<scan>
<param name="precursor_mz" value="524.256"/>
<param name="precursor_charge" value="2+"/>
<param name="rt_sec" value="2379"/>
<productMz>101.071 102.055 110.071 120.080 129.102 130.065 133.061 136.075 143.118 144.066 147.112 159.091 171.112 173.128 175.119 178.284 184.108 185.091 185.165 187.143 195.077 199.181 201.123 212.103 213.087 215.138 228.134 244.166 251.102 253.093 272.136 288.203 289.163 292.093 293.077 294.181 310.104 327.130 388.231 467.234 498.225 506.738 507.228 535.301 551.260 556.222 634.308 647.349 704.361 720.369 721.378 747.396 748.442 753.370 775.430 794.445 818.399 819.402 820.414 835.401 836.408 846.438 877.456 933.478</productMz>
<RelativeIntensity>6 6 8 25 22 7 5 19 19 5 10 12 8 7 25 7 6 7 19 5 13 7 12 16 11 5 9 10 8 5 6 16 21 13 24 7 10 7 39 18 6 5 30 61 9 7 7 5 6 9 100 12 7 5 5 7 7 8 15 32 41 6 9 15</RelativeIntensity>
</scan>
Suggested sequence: NPDWFVNR
Confidence: 0.99
Other contenders: none found
PTMs: none | Molecular formula: C48H66N14O13 | Calculated monoisotopic mass: 1046.4934 Da | Bond coverage: 7 of 7 | Neutral mass: 1046.497 Da | Order not shown by the fragments: none
Fragment ions:
175.119	y1+ +R
289.163	y2+ +N
388.231	y3+ +V
535.301	y4+ +F
721.378	y5+ +W
836.408	y6+ +D
467.234	y7++ +P
212.103	b2+ +NP
327.130	b3+ +D
272.136	y2-NH3+
818.399	y6-H2O+
195.077	b2-NH3+
310.104	b3-NH3+
184.108	a2+
185.091	PD-CO internal
213.087	PD internal
120.080	imm(F)
159.091	imm(W)

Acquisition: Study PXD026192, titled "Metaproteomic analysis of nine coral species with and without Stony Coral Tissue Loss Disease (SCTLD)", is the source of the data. Sample details: organism: Pseudodiploria strigosa; material: coral nubbin (tissue with skeleton). Digestion enzyme: trypsin. Measurements were performed with Orbitrap Fusion Lumos as the instrument.